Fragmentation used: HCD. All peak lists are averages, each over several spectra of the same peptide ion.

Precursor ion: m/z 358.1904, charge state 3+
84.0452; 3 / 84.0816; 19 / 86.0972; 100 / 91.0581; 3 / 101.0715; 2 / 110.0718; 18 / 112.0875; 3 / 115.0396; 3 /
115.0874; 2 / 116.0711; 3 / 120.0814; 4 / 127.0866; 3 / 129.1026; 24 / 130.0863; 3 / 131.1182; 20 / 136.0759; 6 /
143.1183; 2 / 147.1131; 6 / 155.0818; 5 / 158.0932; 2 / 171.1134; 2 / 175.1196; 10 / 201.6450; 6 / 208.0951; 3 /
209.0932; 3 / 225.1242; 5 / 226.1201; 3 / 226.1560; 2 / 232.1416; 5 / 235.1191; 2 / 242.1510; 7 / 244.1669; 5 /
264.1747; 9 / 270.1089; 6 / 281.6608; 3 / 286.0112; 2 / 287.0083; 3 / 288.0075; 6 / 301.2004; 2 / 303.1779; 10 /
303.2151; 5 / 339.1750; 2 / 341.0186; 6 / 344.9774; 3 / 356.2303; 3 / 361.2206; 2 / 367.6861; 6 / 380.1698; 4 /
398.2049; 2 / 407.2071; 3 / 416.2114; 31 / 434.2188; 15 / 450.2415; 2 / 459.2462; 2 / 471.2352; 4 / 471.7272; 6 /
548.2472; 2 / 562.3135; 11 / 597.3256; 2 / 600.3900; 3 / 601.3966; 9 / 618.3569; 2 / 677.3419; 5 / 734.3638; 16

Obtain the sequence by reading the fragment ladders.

The uncharged mass of the precursor at m/z 358.1904 (3+) is 1071.549 Da.

y ions: C-terminus first, starting mass water plus a proton (19.018):
y1 175.1196: +156.1018 = R
y2 232.1416: +57.0220 = G
y3 303.1779: +71.0363 = A
y4 434.2188: +131.0409 = M
y5 562.3135: +128.0947 = K
y6 677.3419: +115.0284 = D
y7 734.3638: +57.0219 = G
Taking the last y ion from MH+ leaves 338.19 = an unread stretch

Partial sequence: <gap 338.19>GDKMAGR.

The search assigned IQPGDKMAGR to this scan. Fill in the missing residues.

IQP accounts for the 338.19 gap (calc. 338.195).
Its calculated mass is 1071.550 Da, and the precursor gives 1071.549.

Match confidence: 99%
Ions assigned:
m/z 86.0972: L/I immonium
m/z 416.2114: y8++
m/z 84.0816: K-NH3 immonium
m/z 734.3638: y7+
m/z 434.2188: y4+
m/z 562.3135: y5+
m/z 175.1196: y1+
m/z 303.1779: y3+
m/z 242.1510: b2+
m/z 471.7272: y9-NH3++
m/z 367.6861: y7++
m/z 270.1089: PGD internal
m/z 225.1242: b2-NH3+
m/z 677.3419: y6+
m/z 155.0818: PG internal
m/z 232.1416: y2+
m/z 471.2352: y9-H2O++
m/z 84.0452: Q-NH3 immonium
m/z 127.0866: PG-CO internal
m/z 226.1201: QP internal
m/z 281.6608: y5++
m/z 112.0875: R-NH3 immonium
m/z 407.2071: y8-H2O++
m/z 339.1750: y6++
m/z 101.0715: Q immonium
m/z 158.0932: y1-NH3+
m/z 398.2049: PGDK internal